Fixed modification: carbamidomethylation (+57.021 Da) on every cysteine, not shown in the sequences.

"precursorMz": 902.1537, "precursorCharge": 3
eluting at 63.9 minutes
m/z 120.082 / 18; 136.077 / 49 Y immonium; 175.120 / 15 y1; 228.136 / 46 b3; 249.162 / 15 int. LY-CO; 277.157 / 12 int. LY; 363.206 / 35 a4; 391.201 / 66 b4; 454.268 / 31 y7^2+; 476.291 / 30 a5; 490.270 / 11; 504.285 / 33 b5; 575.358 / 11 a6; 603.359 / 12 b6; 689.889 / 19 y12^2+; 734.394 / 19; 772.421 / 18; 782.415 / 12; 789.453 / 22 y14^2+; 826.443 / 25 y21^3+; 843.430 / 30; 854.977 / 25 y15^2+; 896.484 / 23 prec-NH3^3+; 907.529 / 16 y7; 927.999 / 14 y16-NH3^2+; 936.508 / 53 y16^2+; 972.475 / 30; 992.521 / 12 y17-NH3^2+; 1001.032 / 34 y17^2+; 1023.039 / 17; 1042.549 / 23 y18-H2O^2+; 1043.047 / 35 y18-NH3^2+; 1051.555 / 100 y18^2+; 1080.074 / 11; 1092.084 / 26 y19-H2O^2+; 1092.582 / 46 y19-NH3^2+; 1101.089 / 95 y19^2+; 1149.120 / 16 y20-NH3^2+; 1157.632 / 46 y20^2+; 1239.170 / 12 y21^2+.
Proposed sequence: GGLYIVTEYMAKGSLVDYLRSRGR
Estimated probability: 0.90
Formula: C120H194N34O35S
Theoretical neutral mass: 2703.4167 Da
Protein match: Tyrosine-protein kinase CSK (CSK, P41240)
Location: 260-283
Measured neutral mass: 2703.439 Da
Stretches of unproven order: G1-L3, A11-K12, G13-D17, Y18-G23

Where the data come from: Sample origin: Homo sapiens. Protein digestion was performed with trypsin. Method used for fragmentation: HCD.